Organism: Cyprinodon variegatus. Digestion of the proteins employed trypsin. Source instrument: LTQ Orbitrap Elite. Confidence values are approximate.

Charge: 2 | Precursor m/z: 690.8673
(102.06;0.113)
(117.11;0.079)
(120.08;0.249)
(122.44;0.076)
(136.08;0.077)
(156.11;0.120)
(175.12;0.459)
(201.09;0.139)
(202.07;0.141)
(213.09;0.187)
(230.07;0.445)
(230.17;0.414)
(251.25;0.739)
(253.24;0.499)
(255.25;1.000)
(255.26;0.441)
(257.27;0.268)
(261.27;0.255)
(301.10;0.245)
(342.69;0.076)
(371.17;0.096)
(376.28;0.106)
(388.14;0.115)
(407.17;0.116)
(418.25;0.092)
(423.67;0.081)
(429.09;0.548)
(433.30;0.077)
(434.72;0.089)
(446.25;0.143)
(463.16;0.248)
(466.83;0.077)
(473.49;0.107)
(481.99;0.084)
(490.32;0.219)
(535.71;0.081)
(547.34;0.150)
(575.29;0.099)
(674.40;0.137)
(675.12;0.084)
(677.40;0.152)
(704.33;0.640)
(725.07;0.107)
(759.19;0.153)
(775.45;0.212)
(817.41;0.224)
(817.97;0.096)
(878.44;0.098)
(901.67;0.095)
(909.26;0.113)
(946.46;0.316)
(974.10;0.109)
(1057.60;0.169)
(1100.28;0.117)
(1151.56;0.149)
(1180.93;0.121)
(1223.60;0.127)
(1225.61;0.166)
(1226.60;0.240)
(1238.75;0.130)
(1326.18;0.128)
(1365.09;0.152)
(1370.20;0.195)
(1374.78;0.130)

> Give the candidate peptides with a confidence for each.
(+229.16)-SEEEIEFLR
Probability correct: 0.98

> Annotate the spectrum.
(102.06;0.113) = immonium E
(117.11;0.079) = unassigned
(120.08;0.249) = immonium F
(122.44;0.076) = unassigned
(136.08;0.077) = unassigned
(156.11;0.120) = unassigned
(175.12;0.459) = y1
(201.09;0.139) = unassigned
(202.07;0.141) = unassigned
(213.09;0.187) = unassigned
(230.07;0.445) = unassigned
(230.17;0.414) = tag ion
(251.25;0.739) = unassigned
(253.24;0.499) = unassigned
(255.25;1.000) = unassigned
(255.26;0.441) = unassigned
(257.27;0.268) = unassigned
(261.27;0.255) = unassigned
(301.10;0.245) = unassigned
(342.69;0.076) = unassigned
(371.17;0.096) = unassigned
(376.28;0.106) = unassigned
(388.14;0.115) = unassigned
(407.17;0.116) = unassigned
(418.25;0.092) = a2
(423.67;0.081) = unassigned
(429.09;0.548) = unassigned
(433.30;0.077) = unassigned
(434.72;0.089) = unassigned
(446.25;0.143) = b2
(463.16;0.248) = unassigned
(466.83;0.077) = unassigned
(473.49;0.107) = unassigned
(481.99;0.084) = unassigned
(490.32;0.219) = unassigned
(535.71;0.081) = unassigned
(547.34;0.150) = unassigned
(575.29;0.099) = b3
(674.40;0.137) = unassigned
(675.12;0.084) = unassigned
(677.40;0.152) = y5
(704.33;0.640) = b4
(725.07;0.107) = unassigned
(759.19;0.153) = unassigned
(775.45;0.212) = unassigned
(817.41;0.224) = b5
(817.97;0.096) = unassigned
(878.44;0.098) = unassigned
(901.67;0.095) = unassigned
(909.26;0.113) = unassigned
(946.46;0.316) = b6
(974.10;0.109) = unassigned
(1057.60;0.169) = unassigned
(1100.28;0.117) = unassigned
(1151.56;0.149) = unassigned
(1180.93;0.121) = unassigned
(1223.60;0.127) = unassigned
(1225.61;0.166) = unassigned
(1226.60;0.240) = unassigned
(1238.75;0.130) = unassigned
(1326.18;0.128) = unassigned
(1365.09;0.152) = unassigned
(1370.20;0.195) = unassigned
(1374.78;0.130) = unassigned

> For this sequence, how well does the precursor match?
The error is +4.7 ppm relative to the theoretical m/z of 690.8641.

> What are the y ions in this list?
y1 and y5.

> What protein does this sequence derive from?
Eukaryotic translation initiation factor 3 subunit L (EIF3L, A0A3Q2C6V5), residues 203 to 211.

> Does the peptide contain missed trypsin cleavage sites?
The peptide contains none.